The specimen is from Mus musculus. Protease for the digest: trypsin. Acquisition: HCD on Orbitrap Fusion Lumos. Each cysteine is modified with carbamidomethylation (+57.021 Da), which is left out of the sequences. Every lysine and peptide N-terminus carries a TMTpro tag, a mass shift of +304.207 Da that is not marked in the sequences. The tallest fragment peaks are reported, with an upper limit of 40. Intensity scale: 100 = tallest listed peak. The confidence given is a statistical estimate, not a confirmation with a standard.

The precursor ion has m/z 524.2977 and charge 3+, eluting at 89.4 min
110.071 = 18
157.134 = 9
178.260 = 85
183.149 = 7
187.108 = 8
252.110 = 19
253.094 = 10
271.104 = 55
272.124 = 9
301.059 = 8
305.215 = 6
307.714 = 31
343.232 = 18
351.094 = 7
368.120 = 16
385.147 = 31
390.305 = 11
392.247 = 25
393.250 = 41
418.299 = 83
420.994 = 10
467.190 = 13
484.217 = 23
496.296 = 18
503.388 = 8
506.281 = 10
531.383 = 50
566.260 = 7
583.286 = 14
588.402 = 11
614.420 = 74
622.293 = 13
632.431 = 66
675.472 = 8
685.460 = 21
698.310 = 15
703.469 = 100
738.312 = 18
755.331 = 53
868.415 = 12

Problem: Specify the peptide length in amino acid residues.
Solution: Residues: 12.

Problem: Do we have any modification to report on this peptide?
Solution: Negative.

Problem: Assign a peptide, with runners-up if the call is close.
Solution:
1) LITAIGDVVNHD: firm

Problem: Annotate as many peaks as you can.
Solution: 110.071 is imm(H) | 252.110 is internal-NH | 253.094 is y_2-18 | 271.104 is y_2 | 272.124 is internal-GDV | 305.215 is cleaved tag | 368.120 is y_3-17 | 385.147 is y_3 | 390.305 is a_1 | 418.299 is b_1 | 467.190 is y_4-17 | 484.217 is y_4 | 503.388 is a_2 | 531.383 is b_2 | 566.260 is y_5-17 | 583.286 is y_5 | 614.420 is b_3-18 | 632.431 is b_3 | 675.472 is a_4 | 685.460 is b_4-18 | 698.310 is y_6 | 703.469 is b_4 | 738.312 is y_7-17 | 755.331 is y_7 | 868.415 is y_8

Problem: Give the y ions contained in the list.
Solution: y2, y3, y4, y5, y6, y7 and y8.